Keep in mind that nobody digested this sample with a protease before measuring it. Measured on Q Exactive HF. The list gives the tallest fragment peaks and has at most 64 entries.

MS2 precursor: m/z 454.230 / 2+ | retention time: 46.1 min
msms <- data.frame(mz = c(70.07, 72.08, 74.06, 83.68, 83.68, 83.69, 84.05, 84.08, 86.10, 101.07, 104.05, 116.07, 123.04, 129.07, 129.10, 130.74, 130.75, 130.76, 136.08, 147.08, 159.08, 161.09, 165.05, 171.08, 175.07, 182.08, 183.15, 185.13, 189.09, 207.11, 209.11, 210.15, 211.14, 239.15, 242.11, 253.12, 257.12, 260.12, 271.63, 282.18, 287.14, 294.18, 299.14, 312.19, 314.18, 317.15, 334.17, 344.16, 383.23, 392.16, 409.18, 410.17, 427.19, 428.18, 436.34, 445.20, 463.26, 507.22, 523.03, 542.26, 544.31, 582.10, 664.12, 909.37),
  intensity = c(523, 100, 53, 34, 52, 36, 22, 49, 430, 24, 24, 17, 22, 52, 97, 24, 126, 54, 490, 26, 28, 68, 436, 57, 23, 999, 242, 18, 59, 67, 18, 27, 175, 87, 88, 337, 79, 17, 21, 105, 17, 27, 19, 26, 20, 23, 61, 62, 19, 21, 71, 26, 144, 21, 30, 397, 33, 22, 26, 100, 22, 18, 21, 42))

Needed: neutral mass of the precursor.
Mass (neutral) 906.445 Da, computed as (m/z − 1.00728) × 2.

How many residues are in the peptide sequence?
9 amino acid residues.

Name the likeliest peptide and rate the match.
1) TSAGQPLAY: 99%

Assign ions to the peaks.
70.07 [imm. P]; 74.06 [a1]; 84.05 [imm. Q-NH3]; 86.10 [imm. L/I]; 101.07 [imm. Q]; 129.07 [internal-AG]; 136.08 [imm. Y]; 159.08 [internal-SA]; 161.09 [a2]; 171.08 [b2-H2O]; 182.08 [y1]; 183.15 [internal-PL-CO]; 185.13 [internal-LA]; 189.09 [b2]; 211.14 [internal-PL]; 242.11 [b3-H2O]; 253.12 [y2]; 257.12 [internal-AGQ]; 260.12 [b3]; 282.18 [internal-PLA]; 299.14 [b4-H2O]; 317.15 [b4]; 344.16 [internal-SAGQ]; 427.19 [b5-H2O]; 428.18 [b5-NH3]; 445.20 [b5]; 463.26 [y4]; 542.26 [b6]

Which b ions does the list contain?
b2, b3, b4, b5 and b6.